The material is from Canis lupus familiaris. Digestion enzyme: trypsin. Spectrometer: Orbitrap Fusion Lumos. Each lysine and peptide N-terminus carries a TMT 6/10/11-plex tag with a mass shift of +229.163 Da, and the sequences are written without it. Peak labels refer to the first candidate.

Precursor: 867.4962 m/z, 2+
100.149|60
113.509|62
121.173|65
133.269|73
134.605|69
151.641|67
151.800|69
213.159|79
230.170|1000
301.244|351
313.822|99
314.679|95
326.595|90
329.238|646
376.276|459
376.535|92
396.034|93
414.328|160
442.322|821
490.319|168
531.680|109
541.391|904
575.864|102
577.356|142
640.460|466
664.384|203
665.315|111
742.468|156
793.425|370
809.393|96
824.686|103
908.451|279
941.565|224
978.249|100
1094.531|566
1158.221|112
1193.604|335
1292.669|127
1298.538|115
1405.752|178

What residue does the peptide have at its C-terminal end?
Residue: lysine (K).

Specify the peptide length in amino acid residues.
The peptide is 11 residues long.

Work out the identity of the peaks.
376.276	y1
490.319	y2
577.356	y3
664.384	y4
793.425	y5
908.451	y6
1094.531	y7
1193.604	y8
1292.669	y9
1405.752	y10
329.238	b1
442.322	b2
541.391	b3
640.460	b4
941.565	b6
301.244	a1
414.328	a2
213.159	internal LV
230.170	tag ion

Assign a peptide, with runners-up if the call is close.
VLVVWDESSNK
Assignment confidence: 0.99
Alternative assignments: none

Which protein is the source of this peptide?
SH3 domain-binding protein 2 (SH3BP2, A0A8C0QIH1), residues 631 to 641; number of other genes with the same peptide: 2.

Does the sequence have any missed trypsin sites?
No missed cleavages.

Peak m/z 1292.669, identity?
Ion y9 is the peak at m/z 1292.669: the last 9 residues (VVWDESSNK), charge 1+.

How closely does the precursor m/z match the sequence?
Calc. m/z 867.4955, error +0.8 ppm.